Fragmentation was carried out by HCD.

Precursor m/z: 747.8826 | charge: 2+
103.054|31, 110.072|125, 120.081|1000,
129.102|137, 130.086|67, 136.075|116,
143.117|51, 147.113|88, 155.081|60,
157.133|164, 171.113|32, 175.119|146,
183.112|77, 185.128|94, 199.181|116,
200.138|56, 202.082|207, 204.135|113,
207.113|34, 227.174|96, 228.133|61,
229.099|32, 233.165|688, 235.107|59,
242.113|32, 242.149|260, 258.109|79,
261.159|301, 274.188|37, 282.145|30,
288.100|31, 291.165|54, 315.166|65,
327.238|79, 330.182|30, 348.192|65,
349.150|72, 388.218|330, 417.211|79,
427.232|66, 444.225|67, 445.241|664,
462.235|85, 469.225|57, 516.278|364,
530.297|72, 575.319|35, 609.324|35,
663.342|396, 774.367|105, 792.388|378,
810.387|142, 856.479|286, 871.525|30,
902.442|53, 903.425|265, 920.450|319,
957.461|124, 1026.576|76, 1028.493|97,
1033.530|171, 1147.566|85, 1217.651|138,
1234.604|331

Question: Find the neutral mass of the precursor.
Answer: It is 1493.751 Da, since (m/z − 1.00728) × 2 gives that value.

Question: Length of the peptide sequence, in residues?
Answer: Residue count: 14.

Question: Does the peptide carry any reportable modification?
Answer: No.

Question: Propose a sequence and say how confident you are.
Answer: LFSNLQEFAGPSGK
Assignment confidence: 99%

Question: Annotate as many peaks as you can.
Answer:
m/z 120.08: imm(F)
m/z 129.10: y1-H2O
m/z 130.09: y1-NH3
m/z 147.11: y1
m/z 155.08: internal GP
m/z 200.14: internal NL-CO
m/z 202.08: internal SN
m/z 204.14: y2
m/z 207.11: internal FS-CO
m/z 228.13: internal NL
m/z 233.17: a2
m/z 235.11: internal FS
m/z 242.11: internal GPS
m/z 242.15: internal LQ
m/z 258.11: internal QE
m/z 261.16: b2
m/z 291.17: y3
m/z 315.17: internal SNL
m/z 330.18: b3-H2O
m/z 348.19: b3
m/z 349.15: internal FSN
m/z 388.22: y4
m/z 427.23: y5-H2O
m/z 444.23: b4-H2O
m/z 445.24: y5
m/z 462.24: b4
m/z 516.28: y6
m/z 575.32: b5
m/z 663.34: y7
m/z 792.39: y8
m/z 902.44: y9-H2O
m/z 903.43: y9-NH3
m/z 920.45: y9
m/z 1033.53: y10
m/z 1147.57: y11
m/z 1234.60: y12